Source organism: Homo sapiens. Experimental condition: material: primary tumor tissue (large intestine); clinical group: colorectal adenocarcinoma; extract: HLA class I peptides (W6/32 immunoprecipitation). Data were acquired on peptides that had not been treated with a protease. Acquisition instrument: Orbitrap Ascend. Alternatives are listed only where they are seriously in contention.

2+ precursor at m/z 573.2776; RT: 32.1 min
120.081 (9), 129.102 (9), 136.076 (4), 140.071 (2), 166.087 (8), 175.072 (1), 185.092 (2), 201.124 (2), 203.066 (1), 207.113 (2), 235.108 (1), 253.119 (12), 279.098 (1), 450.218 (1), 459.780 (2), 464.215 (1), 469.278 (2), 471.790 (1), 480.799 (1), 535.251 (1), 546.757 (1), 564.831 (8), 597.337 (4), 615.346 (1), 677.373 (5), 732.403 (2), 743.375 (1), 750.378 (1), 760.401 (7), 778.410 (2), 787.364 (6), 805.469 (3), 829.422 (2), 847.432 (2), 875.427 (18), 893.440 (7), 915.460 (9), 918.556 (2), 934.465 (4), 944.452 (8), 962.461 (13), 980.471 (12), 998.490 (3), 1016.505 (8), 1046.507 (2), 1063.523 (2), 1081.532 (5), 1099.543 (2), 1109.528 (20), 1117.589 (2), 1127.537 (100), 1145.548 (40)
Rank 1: ETKKQYDSF
Confidence: 99%
PTMs: none | Theoretical neutral mass: 1144.5401 Da | Intensity explained: 46% | Bonds covered: 7 of 8 | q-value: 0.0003 | Species: Homo sapiens
Assigned peaks:
166.087 → y1+
253.119 → y2+
787.364 → y6+
915.460 → y7+
1016.505 → y8+
615.346 → b5+
778.410 → b6+
893.440 → b7+
980.471 → b8+
235.108 → y2-H2O+
998.490 → y8-H2O+
469.278 → b4-H2O+
597.337 → b5-H2O+
760.401 → b6-H2O+
875.427 → b7-H2O+
962.461 → b8-H2O+
1145.548 → precursor+
535.251 → int KQYD
120.081 → F immonium
136.076 → Y immonium